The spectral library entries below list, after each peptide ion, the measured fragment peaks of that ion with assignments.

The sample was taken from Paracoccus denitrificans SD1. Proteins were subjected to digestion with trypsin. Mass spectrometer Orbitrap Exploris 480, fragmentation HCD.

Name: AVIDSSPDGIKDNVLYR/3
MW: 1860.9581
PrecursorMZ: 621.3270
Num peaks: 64
129.102 6
136.075 6 imm Y
143.118 100 a2
171.113 48 b2
175.119 18 y1
185.165 13 VI-CO internal
187.108 7
201.124 9 ID-CO internal
213.159 6 VI internal
216.097 5
217.137 31
229.118 17 ID internal
245.132 10
260.106 5
272.087 5
303.176 7
305.182 12
355.197 5
373.190 28
390.211 10
401.714 16
436.736 5
451.266 7 y3
454.251 5 y7++
461.272 11
472.252 6
504.251 32
539.308 16 y9++
576.300 10
619.279 49
632.287 10
636.342 5 y11-H2O++
636.841 5 y11-H2O++ iso1
645.347 62 y11++
664.379 13 y5
677.345 19
688.861 21 y12++
690.316 80
732.378 58 y13++
748.384 31
779.406 16 y6
780.885 11 y14-H2O++
781.385 17 y14-NH3++
789.386 32
789.891 82 y14++
801.405 7
802.419 12
819.419 37
830.418 38
834.428 7
837.425 10 y15-H2O++
846.434 72 y15++
850.513 5
904.411 33
907.497 24 y7
918.488 15
943.498 38
1017.491 7
1020.586 5 y8
1031.572 6
1042.568 7
1075.492 10
1077.606 15 y9
1289.685 18 y11
Assignment confidence: 0.99

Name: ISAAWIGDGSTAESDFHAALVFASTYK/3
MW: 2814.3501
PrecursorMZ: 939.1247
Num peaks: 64
201.123 7 b2
230.113 9 SAA internal
254.150 33 b3-H2O
258.124 16 AW internal
272.160 15 b3
272.174 10 WI-CO internal
300.170 7 WI internal
310.176 9 y2
315.202 9 a4
325.186 3 b4-H2O
329.160 13 AAW internal
343.197 28 b4
371.207 7 AWI internal
388.197 10
398.181 4
411.222 6 y3
412.219 3
416.192 28 SAAW internal
440.228 3
484.255 8
498.256 14 y4
501.285 16 a5
511.266 14 b5-H2O
529.277 32 b5
569.291 9 y5
642.363 11 b6
716.359 26 y6
779.389 9
815.427 14 y7
843.415 3 y15++
878.930 3 y16++
928.522 12 y8
929.471 10
929.952 10
972.974 3 y18++
973.480 9
993.490 3
999.551 17 y9
1001.481 24 y19++
1058.993 16 y20++
1069.505 3
1070.599 20 y10
1078.499 13 y21-H2O++
1087.508 100 y21++
1104.414 6
1135.554 3
1144.045 46 y22++
1207.653 16 y11
1229.081 3
1237.090 19 y23++
1237.576 21
1272.605 3 y24++
1273.608 7
1354.714 10 y12
1359.583 3
1360.597 7
1458.654 6
1469.750 8 y13
1556.771 14 y14
1557.801 15
1676.770 3
1685.818 9 y15
1756.859 3 y16
1757.832 6
Assignment confidence: 0.99